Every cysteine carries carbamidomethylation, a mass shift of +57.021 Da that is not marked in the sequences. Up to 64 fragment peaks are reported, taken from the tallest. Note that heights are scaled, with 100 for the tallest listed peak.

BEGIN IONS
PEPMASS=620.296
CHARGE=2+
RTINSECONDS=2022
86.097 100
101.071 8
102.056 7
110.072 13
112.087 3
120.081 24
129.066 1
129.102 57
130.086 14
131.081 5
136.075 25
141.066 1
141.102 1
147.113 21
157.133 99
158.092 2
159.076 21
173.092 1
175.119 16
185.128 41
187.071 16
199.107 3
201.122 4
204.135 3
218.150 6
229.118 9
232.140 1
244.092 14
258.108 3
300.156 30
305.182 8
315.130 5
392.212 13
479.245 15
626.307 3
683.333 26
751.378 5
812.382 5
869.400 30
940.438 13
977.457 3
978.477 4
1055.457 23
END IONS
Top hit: ALDAGEGFSSSAK
How sure: 99%
Molecular formula: C52H82N14O21 | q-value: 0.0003 | Order not fixed by the main ion series: A1-L2
Marked peaks: 86.097 imm L/I, 101.071 internal-AG-CO, 102.056 imm E, 120.081 imm F, 129.066 internal-AG, 129.102 y1-H2O+, 130.086 y1-NH3+, 131.081 internal-SA-CO, 141.066 internal-SA-H2O, 147.113 y1+, 157.133 a2+, 159.076 internal-SA, 185.128 b2+, 187.071 internal-DA, 201.122 y2-NH3+, 218.150 y2+, 229.118 internal-LD, 244.092 internal-DAG, 258.108 internal-AGE, 300.156 b3+, 305.182 y3+, 315.130 internal-AGEG, 392.212 y4+, 479.245 y5+, 626.307 y6+, 683.333 y7+, 812.382 y8+, 869.400 y9+, 940.438 y10+, 1055.457 y11+

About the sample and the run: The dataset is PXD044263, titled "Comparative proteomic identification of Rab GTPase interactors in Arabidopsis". Sample source (organism): Arabidopsis thaliana. Experimental condition: strain: Col-0; material: roots; treatment: naphthyl acetic acid; dose: 5 µM; time: 3 days after treatment (17 days growth); medium: 0.3x Murashige and Skoog, 1% sucrose, liquid; extract: anti-GFP co-immunoprecipitation of crosslinked microsomes. Protease: trypsin. The experiment used Q Exactive as its mass spectrometer.